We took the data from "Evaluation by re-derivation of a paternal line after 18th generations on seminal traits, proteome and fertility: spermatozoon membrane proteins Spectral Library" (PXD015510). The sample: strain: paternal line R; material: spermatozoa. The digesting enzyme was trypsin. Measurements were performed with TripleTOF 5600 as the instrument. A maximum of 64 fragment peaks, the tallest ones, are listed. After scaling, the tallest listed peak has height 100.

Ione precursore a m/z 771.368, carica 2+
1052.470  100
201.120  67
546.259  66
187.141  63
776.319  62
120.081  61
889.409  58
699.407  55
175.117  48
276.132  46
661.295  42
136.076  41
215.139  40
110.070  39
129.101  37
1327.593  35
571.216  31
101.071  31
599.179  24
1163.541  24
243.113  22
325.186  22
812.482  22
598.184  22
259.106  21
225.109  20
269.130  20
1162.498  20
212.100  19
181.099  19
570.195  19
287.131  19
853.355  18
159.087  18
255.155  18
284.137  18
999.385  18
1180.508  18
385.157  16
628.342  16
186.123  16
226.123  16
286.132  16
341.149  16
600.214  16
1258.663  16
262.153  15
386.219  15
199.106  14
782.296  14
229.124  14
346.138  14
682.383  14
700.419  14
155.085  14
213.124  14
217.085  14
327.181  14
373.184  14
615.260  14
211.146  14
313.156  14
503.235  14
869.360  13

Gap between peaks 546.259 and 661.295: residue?
Peak-to-peak difference 115.036; matches aspartate (D), residue mass 115.027.

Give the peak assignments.
y1 = 175.117, y4 = 546.259, y5 = 661.295, y6 = 776.319, y7 = 889.409, y8 = 1052.470, y9 = 1180.508, y10 = 1327.593, b2 = 215.139, y2-NH3 = 287.131, y9-H2O = 1162.498, a2 = 187.141, Imm-Q = 101.071, Imm-F = 120.081, Imm-Y = 136.076

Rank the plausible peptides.
TLFQYIDDNQER, 99%

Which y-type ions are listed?
y1, y4, y5, y6, y7, y8, y9 and y10.

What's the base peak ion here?
The signal at m/z 1052.470 corresponds to y8, namely the last 8 residues (YIDDNQER), charge 1+.

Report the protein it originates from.
Cytosolic non-specific dipeptidase (CNDP2, G1SKV7), residues 6 to 17.

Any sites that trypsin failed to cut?
There are none.